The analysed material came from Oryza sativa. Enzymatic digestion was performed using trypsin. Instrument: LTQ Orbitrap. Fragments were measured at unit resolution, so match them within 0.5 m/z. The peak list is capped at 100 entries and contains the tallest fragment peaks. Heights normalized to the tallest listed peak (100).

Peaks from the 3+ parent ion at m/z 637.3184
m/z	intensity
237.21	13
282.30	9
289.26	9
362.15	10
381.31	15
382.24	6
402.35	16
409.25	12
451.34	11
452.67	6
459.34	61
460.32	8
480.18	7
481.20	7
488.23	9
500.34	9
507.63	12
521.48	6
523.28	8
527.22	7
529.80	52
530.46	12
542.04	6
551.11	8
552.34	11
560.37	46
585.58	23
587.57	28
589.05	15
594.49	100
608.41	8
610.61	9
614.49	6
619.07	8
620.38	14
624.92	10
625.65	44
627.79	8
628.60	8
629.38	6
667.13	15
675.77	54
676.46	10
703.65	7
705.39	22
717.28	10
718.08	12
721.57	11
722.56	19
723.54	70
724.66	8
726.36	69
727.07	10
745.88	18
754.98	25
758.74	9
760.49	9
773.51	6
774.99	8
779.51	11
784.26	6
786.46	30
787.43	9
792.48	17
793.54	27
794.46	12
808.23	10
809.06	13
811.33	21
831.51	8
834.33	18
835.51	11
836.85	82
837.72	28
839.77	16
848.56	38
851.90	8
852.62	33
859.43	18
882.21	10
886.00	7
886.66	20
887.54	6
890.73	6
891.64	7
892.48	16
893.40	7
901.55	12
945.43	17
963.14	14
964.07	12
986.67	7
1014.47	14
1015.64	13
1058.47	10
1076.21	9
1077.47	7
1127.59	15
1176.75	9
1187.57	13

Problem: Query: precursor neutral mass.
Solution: With 1.00728 as the proton mass, (m/z − 1.00728) × 3 = 1908.933 Da.

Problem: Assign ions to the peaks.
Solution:
ion	m/z
y2	289.26
y3	402.35
y4	459.34
y4 isotope	460.32
b4	500.34
y13^3	523.28
b9^2	529.80
y5	560.37
b10^2	594.49
b11^2	675.77
y6	723.54
y6 isotope	724.66
b12^2	726.36
b13^2	754.98
y13^2	784.26
b7	831.51
y14^2	848.56
y7	852.62
b8	945.43
b9	1058.47
b10	1187.57

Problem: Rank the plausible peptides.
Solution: DVERPFSNLEYTGINR
Confidence: 0.99

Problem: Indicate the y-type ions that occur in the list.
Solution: y2, y3, y4, y5, y6, y7, y13 and y14.